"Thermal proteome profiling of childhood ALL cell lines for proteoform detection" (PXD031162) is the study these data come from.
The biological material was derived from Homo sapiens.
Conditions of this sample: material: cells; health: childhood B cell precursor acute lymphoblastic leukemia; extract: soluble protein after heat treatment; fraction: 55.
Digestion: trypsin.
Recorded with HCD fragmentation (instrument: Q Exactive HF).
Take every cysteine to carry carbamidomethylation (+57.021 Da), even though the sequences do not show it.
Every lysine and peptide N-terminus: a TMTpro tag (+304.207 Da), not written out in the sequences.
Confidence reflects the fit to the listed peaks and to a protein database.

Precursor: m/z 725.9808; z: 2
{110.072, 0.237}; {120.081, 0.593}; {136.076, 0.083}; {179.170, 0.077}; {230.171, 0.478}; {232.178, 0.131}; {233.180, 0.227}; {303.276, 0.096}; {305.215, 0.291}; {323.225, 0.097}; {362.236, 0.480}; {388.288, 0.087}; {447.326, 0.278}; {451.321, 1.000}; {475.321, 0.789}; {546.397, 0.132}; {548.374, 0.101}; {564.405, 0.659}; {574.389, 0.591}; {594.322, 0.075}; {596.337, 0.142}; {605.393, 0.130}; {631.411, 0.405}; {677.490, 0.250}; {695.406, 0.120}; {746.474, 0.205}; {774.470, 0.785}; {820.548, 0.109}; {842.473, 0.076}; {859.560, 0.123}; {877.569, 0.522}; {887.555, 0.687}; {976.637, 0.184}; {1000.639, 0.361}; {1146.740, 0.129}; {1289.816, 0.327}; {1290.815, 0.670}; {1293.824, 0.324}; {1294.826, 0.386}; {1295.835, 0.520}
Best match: GLVGE(+14.02)IIK
ID confidence: 90%
PTMs: methylation on E5; Elemental formula: C55[13C]14H121N11[15N]4O17; Calculated monoisotopic mass: 1449.9416 Da; Bond coverage: 7 of 7; Measured neutral mass: 1449.947 Da
Peaks accounted for: tag ion 305.215; b1 362.236; a2 447.326; y1 451.321; b2 475.321; a3 546.397; y2 564.405; b3 574.389; b4 631.411; y3 677.490; a5 746.474; b5 774.470; y4 820.548; y5-H2O 859.560; y5 877.569; b6 887.555; y6 976.637; b7 1000.639